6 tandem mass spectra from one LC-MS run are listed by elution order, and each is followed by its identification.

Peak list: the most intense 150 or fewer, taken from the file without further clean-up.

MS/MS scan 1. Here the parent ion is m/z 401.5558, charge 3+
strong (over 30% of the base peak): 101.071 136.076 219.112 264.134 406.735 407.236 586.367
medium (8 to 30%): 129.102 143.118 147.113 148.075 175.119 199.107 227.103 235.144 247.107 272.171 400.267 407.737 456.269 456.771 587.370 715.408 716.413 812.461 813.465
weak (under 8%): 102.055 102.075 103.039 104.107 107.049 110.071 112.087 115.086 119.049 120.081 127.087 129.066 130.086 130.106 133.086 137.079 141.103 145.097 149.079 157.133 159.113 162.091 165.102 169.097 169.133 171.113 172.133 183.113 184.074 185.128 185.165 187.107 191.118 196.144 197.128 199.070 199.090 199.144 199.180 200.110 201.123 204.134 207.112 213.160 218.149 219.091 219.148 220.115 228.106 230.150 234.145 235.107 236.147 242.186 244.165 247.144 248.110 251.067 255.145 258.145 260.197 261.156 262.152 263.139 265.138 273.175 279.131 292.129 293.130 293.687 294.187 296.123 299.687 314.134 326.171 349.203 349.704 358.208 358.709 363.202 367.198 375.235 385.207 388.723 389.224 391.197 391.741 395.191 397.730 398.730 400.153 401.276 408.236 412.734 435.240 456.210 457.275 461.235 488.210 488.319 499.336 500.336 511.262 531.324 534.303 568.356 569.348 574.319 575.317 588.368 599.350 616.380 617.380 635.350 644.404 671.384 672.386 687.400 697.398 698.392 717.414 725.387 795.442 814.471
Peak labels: 175.12 is y1, 272.17 is y2, 499.34 is y4, 586.37 is y5, 293.69 is y5++, 715.41 is y6, 358.21 is y6++, 812.46 is y7, 406.74 is y7++, 456.27 is y8++, 129.07 is b1, 292.13 is b2, 391.20 is b3, 255.15 is y2-NH3, 568.36 is y5-H2O, 697.40 is y6-H2O, 349.20 is y6-H2O++, 795.44 is y7-NH3, 397.73 is y7-H2O++, 101.07 is a1, 264.13 is a2, 363.20 is a3, 159.11 is int. SV-CO, 169.10 is int. SV-H2O, 169.13 is int. VP-CO, 187.11 is int. SV, 197.13 is int. VP, 199.11 is int. PE-CO, 227.10 is int. PE, 235.14 is int. YV-CO, 263.14 is int. YV, 296.12 is int. PES-H2O, 314.13 is int. PES, 326.17 is int. VPE, 102.06 is immonium E, 112.09 is immonium R-NH3, 136.08 is immonium Y, 102.08 is a1 isotope, 137.08 is immonium Y isotope, 200.11 is int. PE-CO isotope, 228.11 is int. PE isotope, 236.15 is int. YV-CO isotope, 265.14 is a2 isotope, 273.18 is y2 isotope, 293.13 is b2 isotope, 294.19 is y5++ isotope, 349.70 is y6-H2O++ isotope, 358.71 is y6++ isotope, 407.24 is y7++ isotope, 407.74 is y7++ 2nd isotope, 408.24 is y7++ 3rd isotope, 456.77 is y8++ isotope, 457.28 is y8++ 2nd isotope, 500.34 is y4 isotope, 587.37 is y5 isotope, 588.37 is y5 2nd isotope, 716.41 is y6 isotope, 717.41 is y6 2nd isotope, 813.47 is y7 isotope, 814.47 is y7 2nd isotope
Proposed peptide: (+57.02)-AYVPESVKPR, 85%
Modified residues: carbamidomethylation on the N-terminus; Backbone bonds with an ion: 8 of 9; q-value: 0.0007; From protein: Uncharacterized protein (D9Q98_001600, A0A9D4TUM8); Location: 35-44

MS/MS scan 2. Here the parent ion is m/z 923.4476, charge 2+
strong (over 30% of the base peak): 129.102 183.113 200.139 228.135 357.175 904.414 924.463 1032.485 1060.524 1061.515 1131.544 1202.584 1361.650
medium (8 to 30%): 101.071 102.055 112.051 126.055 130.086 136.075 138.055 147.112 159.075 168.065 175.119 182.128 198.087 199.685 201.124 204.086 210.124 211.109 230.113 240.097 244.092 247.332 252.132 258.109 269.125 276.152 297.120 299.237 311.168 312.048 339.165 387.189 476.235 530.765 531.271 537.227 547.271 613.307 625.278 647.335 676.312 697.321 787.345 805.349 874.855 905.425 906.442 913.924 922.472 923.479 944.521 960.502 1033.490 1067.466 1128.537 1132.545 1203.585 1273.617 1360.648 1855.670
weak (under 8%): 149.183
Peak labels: 147.11 is y1, 276.15 is y2, 476.24 is y4, 547.27 is y5, 676.31 is y6, 805.35 is y7, 904.41 is y8, 1032.49 is y9, 1131.54 is y10, 1202.58 is y11, 1273.62 is y12, 1360.65 is y13, 228.14 is b2, 357.18 is b3, 129.10 is y1-H2O, 130.09 is y1-NH3, 387.19 is y3-H2O, 787.35 is y7-H2O, 210.12 is b2-H2O, 211.11 is b2-NH3, 339.17 is b3-H2O, 625.28 is b6-H2O, 697.32 is b7-NH3, 101.07 is a1, 200.14 is a2, 913.92 is precursor-H2O++, 159.08 is int. SA, 230.11 is int. SAA, 240.10 is int. EQ-H2O, 258.11 is int. EQ, 102.06 is immonium E, 905.43 is y8 isotope, 1033.49 is y9 isotope, 1132.55 is y10 isotope, 1203.59 is y11 isotope, 1361.65 is y13 isotope
Proposed peptide: QVEQSAAVQVEEAAEEK as its M+1 isotope, 98%
Modified residues: none; Backbone bonds with an ion: 14 of 16; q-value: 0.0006; From protein: Uncharacterized protein (D9Q98_007998, A0A9D4YTV4); Location: 85-101

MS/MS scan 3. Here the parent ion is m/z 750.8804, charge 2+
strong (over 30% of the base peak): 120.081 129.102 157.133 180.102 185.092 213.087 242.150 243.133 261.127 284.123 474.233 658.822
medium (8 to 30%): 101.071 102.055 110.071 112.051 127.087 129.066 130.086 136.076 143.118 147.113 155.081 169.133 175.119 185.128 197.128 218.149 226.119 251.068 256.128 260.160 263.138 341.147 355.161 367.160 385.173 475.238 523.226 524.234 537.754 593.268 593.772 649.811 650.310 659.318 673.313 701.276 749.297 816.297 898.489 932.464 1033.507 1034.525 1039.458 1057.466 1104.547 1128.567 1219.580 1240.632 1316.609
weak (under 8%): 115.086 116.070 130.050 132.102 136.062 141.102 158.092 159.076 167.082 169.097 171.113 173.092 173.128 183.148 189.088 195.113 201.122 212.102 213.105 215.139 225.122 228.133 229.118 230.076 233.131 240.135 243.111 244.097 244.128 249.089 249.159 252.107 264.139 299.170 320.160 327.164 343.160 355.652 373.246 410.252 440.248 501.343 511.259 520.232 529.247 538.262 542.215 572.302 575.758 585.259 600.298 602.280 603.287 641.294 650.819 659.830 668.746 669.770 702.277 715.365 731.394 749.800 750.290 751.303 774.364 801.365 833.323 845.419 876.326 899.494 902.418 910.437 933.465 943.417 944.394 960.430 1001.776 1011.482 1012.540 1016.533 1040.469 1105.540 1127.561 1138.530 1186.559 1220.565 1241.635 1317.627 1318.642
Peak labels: 132.10 is y1, 260.16 is y2, 373.25 is y3, 501.34 is y4, 731.39 is y6, 845.42 is y7, 932.46 is y8, 1033.51 is y9, 1104.55 is y10, 1219.58 is y11, 1316.61 is y12, 658.82 is y12++, 715.37 is y13++, 185.13 is b2, 242.15 is y2-H2O, 243.13 is y2-NH3, 649.81 is y12-H2O++, 650.31 is y12-NH3++, 157.13 is a2, 101.07 is immonium Q, 659.32 is y12++ isotope, 933.47 is y8 isotope
Proposed peptide: ALPDATSNDDKLQL, 99%
Modified residues: none; Backbone bonds with an ion: 12 of 13; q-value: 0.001; From protein: ACB domain-containing protein (D9Q98_006846, A0A9D4YU83); Location: 16-29

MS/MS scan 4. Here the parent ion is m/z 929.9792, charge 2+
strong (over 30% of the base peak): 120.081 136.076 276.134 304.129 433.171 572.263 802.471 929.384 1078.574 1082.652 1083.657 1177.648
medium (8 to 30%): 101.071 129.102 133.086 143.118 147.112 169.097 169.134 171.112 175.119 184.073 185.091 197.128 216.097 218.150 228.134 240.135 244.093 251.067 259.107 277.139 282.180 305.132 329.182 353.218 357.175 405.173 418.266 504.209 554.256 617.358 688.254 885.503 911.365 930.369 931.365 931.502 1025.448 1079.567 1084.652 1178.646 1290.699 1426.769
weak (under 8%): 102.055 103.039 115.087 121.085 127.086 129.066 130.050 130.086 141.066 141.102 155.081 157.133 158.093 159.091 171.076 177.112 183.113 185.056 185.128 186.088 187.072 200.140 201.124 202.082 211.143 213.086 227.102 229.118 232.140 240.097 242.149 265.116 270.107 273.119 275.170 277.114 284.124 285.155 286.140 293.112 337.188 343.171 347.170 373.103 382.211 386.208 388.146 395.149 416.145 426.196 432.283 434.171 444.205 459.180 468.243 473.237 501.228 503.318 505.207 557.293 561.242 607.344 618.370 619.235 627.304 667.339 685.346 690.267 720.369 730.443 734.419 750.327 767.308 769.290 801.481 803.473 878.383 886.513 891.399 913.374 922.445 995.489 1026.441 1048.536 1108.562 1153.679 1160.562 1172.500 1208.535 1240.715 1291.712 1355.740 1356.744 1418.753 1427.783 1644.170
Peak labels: 147.11 is y1, 218.15 is y2, 432.28 is y4, 503.32 is y5, 617.36 is y6, 730.44 is y7, 801.48 is y8, 1082.65 is y11, 1153.68 is y12, 1240.72 is y13, 1355.74 is y14, 141.07 is b1, 304.13 is b2, 433.17 is b3, 504.21 is b4, 619.24 is b5, 129.10 is y1-H2O, 130.09 is y1-NH3, 200.14 is y2-H2O, 201.12 is y2-NH3, 416.15 is b3-NH3, 688.25 is b6-H2O, 276.13 is a2, 405.17 is a3, 240.14 is int. APA, 282.18 is int. PAL, 353.22 is int. APAL, 102.06 is immonium E, 136.08 is immonium Y, 277.14 is a2 isotope, 305.13 is b2 isotope, 434.17 is b3 isotope, 1083.66 is y11 isotope, 1084.65 is y11 2nd isotope, 1356.74 is y14 isotope
Proposed peptide: (+26.02)-NYEADSAPALALNATIAK, 90%
Modified residues: an acetaldehyde adduct on the N-terminus; Backbone bonds with an ion: 14 of 17; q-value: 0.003; From protein: Photosystem I reaction center subunit III (D9Q98_006041, A0A9D4TWZ9); Location: 104-121

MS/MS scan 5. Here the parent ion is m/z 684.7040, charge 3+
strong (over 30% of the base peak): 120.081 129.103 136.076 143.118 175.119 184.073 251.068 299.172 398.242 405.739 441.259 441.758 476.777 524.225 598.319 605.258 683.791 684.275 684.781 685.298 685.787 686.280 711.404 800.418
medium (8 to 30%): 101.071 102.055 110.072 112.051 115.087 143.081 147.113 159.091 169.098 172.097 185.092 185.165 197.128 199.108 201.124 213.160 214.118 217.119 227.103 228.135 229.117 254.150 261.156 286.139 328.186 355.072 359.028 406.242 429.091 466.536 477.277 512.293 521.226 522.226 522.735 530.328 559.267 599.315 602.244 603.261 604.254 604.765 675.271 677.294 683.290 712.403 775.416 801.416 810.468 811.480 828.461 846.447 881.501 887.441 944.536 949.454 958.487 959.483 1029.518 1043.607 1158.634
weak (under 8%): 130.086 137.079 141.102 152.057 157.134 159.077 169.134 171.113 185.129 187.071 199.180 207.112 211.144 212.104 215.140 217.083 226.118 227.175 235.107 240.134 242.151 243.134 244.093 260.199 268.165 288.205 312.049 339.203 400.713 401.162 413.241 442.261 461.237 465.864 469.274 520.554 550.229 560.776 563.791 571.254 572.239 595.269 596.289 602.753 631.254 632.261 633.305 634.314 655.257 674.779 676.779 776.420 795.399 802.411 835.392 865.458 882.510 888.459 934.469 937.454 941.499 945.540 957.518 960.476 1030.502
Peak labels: 147.11 is y1, 261.16 is y2, 461.24 is y4, 800.42 is y7, 400.71 is y7++, 887.44 is y8, 958.49 is y9, 1029.52 is y10, 941.50 is y19++, 171.11 is b1, 299.17 is b2, 398.24 is b3, 469.27 is b4, 598.32 is b5, 711.40 is b6, 810.47 is b7, 881.50 is b8, 129.10 is y1-H2O, 130.09 is y1-NH3, 143.12 is a1, 214.12 is int. AAA, 242.15 is int. VAA, 413.24 is int. VAEL, 101.07 is immonium Q, 102.06 is immonium E, 712.40 is b6 isotope, 801.42 is y7 isotope, 882.51 is b8 isotope, 959.48 is y9 isotope
Proposed peptide: (+57.02)-LQVAELVAAAAASPELAENK, 90%
Modified residues: carbamidomethylation on the N-terminus; Backbone bonds with an ion: 15 of 19; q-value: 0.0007; From protein: NAD(P)-binding domain-containing protein (D9Q98_010055, A0A9D4TN01); Location: 285-304

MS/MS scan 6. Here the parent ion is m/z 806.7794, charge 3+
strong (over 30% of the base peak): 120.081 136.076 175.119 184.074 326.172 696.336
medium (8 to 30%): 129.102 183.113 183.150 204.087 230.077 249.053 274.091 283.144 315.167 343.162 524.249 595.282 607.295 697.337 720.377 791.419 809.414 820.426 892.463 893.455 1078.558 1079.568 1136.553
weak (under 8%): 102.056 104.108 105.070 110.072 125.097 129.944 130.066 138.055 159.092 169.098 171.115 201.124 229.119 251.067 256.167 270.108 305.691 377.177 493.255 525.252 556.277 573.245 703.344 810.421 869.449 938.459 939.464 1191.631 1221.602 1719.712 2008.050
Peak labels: 175.12 is y1, 493.26 is y5, 607.30 is y6, 720.38 is y7, 791.42 is y8, 892.46 is y9, 1078.56 is y11, 1191.63 is y12, 230.08 is b3, 343.16 is b4, 703.34 is y7-NH3, 315.17 is a4, 120.08 is immonium F, 1079.57 is y11 isotope
Proposed peptide: GGDIIGSLVGPLFLSVTALNGFGGR as its M+1 isotope, 90%
Modified residues: none; Backbone bonds with an ion: 10 of 24; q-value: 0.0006; From protein: Uncharacterized protein (D9Q98_005070, A0A9D4TNL1); Location: 109-133

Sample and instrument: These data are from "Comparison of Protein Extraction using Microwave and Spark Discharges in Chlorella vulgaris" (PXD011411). Sample origin: Chlorella vulgaris. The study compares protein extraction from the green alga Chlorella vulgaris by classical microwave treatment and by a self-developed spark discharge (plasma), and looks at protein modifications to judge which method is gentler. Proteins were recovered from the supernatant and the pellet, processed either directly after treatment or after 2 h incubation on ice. Sample conditions: material: whole cells; treatment: spark discharge; extract: pellet; time: directly processed. Cleaved with trypsin. Instrument and fragmentation method: Q Exactive, HCD.